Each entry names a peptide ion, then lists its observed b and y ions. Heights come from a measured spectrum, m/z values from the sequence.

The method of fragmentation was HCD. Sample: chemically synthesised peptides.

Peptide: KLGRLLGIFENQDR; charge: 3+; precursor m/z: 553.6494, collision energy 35
ion 175.12: 32 = y1
ion 242.19: 1 = b2
ion 284.70: 1 = b5^2+
ion 290.15: 6 = y2
ion 341.24: 2 = b6^2+
ion 369.75: 8 = b7^2+
ion 404.68: 6 = y6^2+
ion 418.20: 9 = y3
ion 426.29: 11 = b8^2+
ion 455.31: 2 = b4
ion 499.83: 4 = b9^2+
ion 532.25: 47 = y4
ion 564.35: 3 = b10^2+
ion 568.39: 1 = b5
ion 621.37: 1 = b11^2+
ion 661.29: 45 = y5
ion 680.87: 1 = y11^2+
ion 681.48: 3 = b6
ion 709.38: 62 = y12^2+
ion 738.50: 19 = b7
ion 765.92: 100 = y13^2+
ion 808.36: 45 = y6
ion 851.58: 12 = b8
ion 921.44: 3 = y7
ion 978.46: 10 = y8
ion 998.65: 1 = b9
ion 1091.55: 2 = y9
ion 1204.63: 2 = y10

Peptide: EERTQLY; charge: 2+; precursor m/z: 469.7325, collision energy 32
ion 182.08: 100 = y1
ion 295.17: 8 = y2
ion 322.65: 2 = b5^2+
ion 415.19: 3 = b3
ion 516.24: 10 = b4
ion 644.30: 53 = b5
ion 680.37: 81 = y5
ion 757.38: 22 = b6
ion 809.42: 98 = y6

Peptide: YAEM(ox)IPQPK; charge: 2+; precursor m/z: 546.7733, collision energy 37
ion 147.11: 9 = y1
ion 235.11: 34 = b2
ion 244.17: 100 = y2
ion 364.15: 14 = b3
ion 372.22: 4 = y3
ion 469.28: 96 = y4
ion 511.19: 10 = b4
ion 582.36: 20 = y5
ion 729.40: 16 = y6
ion 858.44: 14 = y7
ion 929.48: 13 = y8

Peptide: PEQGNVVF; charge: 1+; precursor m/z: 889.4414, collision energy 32
ion 227.10: 40 = b2
ion 265.15: 4 = y2
ion 355.16: 66 = b3
ion 412.18: 27 = b4
ion 526.23: 71 = b5
ion 625.29: 100 = b6
ion 663.35: 3 = y6
ion 724.36: 15 = b7

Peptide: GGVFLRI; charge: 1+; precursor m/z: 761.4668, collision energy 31
ion 214.12: 92 = b3
ion 288.20: 25 = y2
ion 361.19: 83 = b4
ion 401.29: 8 = y3
ion 474.27: 50 = b5
ion 630.37: 100 = b6

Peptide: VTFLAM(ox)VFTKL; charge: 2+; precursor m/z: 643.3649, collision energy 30
ion 132.10: 4 = y1
ion 201.12: 62 = b2
ion 260.20: 29 = y2
ion 348.19: 20 = b3
ion 361.24: 19 = y3
ion 413.23: 5 = y7^2+
ion 461.28: 7 = b4
ion 508.31: 19 = y4
ion 532.31: 5 = b5
ion 543.31: 11 = y9^2+
ion 577.82: 6 = b10^2+
ion 607.38: 10 = y5
ion 679.35: 14 = b6
ion 754.42: 23 = y6
ion 778.42: 7 = b7
ion 825.45: 100 = y7
ion 938.54: 71 = y8
ion 1085.61: 71 = y9
ion 1186.65: 21 = y10

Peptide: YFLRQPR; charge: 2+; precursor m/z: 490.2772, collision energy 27
ion 175.12: 43 = y1
ion 272.17: 52 = y2
ion 278.67: 7 = y4^2+
ion 311.14: 100 = b2
ion 335.21: 24 = y5^2+
ion 354.70: 7 = b5^2+
ion 400.23: 100 = y3
ion 408.75: 29 = y6^2+
ion 424.22: 10 = b3
ion 556.33: 10 = y4
ion 580.32: 48 = b4
ion 669.42: 19 = y5
ion 708.38: 52 = b5
ion 805.44: 21 = b6

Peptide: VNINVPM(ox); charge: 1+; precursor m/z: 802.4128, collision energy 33
ion 166.05: 8 = y1
ion 214.12: 33 = b2
ion 263.11: 100 = y2
ion 327.20: 16 = b3
ion 362.17: 5 = y3
ion 441.25: 25 = b4
ion 540.31: 15 = b5

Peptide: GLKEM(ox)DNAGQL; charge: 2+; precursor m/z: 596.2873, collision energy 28
ion 132.10: 43 = y1
ion 171.11: 19 = b2
ion 260.16: 35 = y2
ion 317.18: 19 = y3
ion 388.22: 8 = y4
ion 402.68: 17 = b7^2+
ion 428.25: 14 = b4
ion 438.20: 55 = b8^2+
ion 466.71: 53 = b9^2+
ion 530.74: 29 = b10^2+
ion 575.29: 31 = b5
ion 690.31: 21 = b6
ion 804.36: 46 = b7
ion 875.39: 100 = b8
ion 932.41: 79 = b9
ion 1021.46: 23 = y9
ion 1060.47: 58 = b10

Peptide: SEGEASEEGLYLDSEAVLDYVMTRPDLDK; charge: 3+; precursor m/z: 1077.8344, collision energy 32
ion 147.11: 20 = y1
ion 217.08: 100 = b2
ion 262.14: 10 = y2
ion 274.10: 60 = b3
ion 375.22: 33 = y3
ion 403.15: 64 = b4
ion 474.18: 19 = b5
ion 587.30: 39 = y5
ion 619.32: 12 = y10^2+
ion 676.83: 11 = y11^2+
ion 690.26: 12 = b7
ion 733.37: 17 = y12^2+
ion 743.40: 25 = y6
ion 818.42: 15 = y14^2+
ion 844.45: 34 = y7
ion 926.46: 21 = y16^2+
ion 975.49: 85 = y8
ion 983.97: 33 = y17^2+
ion 1040.52: 48 = y18^2+
ion 1074.56: 42 = y9
ion 1122.05: 58 = y19^2+
ion 1178.59: 12 = y20^2+
ion 1207.10: 53 = y21^2+
ion 1237.62: 70 = y10
ion 1271.62: 41 = y22^2+
ion 1336.14: 8 = y23^2+
ion 1352.65: 83 = y11
ion 1371.63: 9 = b25^2+
ion 1379.66: 42 = y24^2+
ion 1415.18: 16 = y25^2+
ion 1465.74: 80 = y12
ion 1479.70: 6 = y26^2+
ion 1564.80: 39 = y13
ion 1635.84: 24 = y14
ion 1966.94: 8 = y17

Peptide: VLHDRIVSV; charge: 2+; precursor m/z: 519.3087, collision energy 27
ion 118.09: 3 = y1
ion 205.12: 17 = y2
ion 213.16: 8 = b2
ion 311.18: 6 = b5^2+
ion 350.22: 8 = b3
ion 367.72: 15 = b6^2+
ion 413.23: 100 = y7^2+
ion 417.25: 28 = b7^2+
ion 460.77: 20 = b8^2+
ion 469.77: 23 = y8^2+
ion 573.37: 3 = y5
ion 621.35: 5 = b5
ion 688.40: 17 = y6
ion 734.43: 8 = b6
ion 825.46: 38 = y7
ion 833.50: 17 = b7
ion 920.53: 2 = b8
ion 938.54: 5 = y8